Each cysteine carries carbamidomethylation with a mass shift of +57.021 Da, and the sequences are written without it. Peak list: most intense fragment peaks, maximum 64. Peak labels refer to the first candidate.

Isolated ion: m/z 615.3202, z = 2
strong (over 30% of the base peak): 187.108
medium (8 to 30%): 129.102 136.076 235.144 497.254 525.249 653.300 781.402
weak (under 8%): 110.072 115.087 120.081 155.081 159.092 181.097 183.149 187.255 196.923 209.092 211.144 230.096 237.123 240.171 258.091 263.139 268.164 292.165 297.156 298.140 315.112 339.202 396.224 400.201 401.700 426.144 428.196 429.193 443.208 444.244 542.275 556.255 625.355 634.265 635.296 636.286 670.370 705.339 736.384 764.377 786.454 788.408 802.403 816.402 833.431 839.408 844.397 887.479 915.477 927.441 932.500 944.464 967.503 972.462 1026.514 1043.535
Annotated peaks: 187.11 -> y(2), 839.41 -> y(8), 967.50 -> y(9), 263.14 -> b(2), 705.34 -> b(6), 401.70 -> b(7)^2, 915.48 -> b(8), 1043.54 -> b(9), 297.16 -> y(3)-H2O, 298.14 -> y(3)-NH3, 1026.51 -> b(9)-NH3, 235.14 -> a(2), 887.48 -> a(8), 155.08 -> internal GP, 183.15 -> internal PI-CO, 211.14 -> internal PI, 230.10 -> internal PC-CO, 258.09 -> internal PC, 268.16 -> internal GPI, 292.17 -> internal YK, 315.11 -> internal PCG, 339.20 -> internal PIQ, 396.22 -> internal GPIQ, 428.20 -> internal CGPI, 443.21 -> internal KPCG, 525.25 -> internal PCGPI, 136.08 -> Y immonium
Hits:
1) VYKPCGPIQPA, secure
Modified residues: only the fixed ones; Elemental formula: C56H88N14O15S; Mass error: -1.3 ppm; Share of listed intensity explained: 62%; Backbone bonds with an ion: 6 of 10; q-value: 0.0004; Source protein: Mucin-5B (MUC5B, Q9HC84); Protein positions: 5364-5374; Order not fixed by the main ion series: V1-Y2, P4-G6, P10-A11

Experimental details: The sample is from Homo sapiens. The peptides result from digestion with trypsin. The instrument was Q Exactive HF.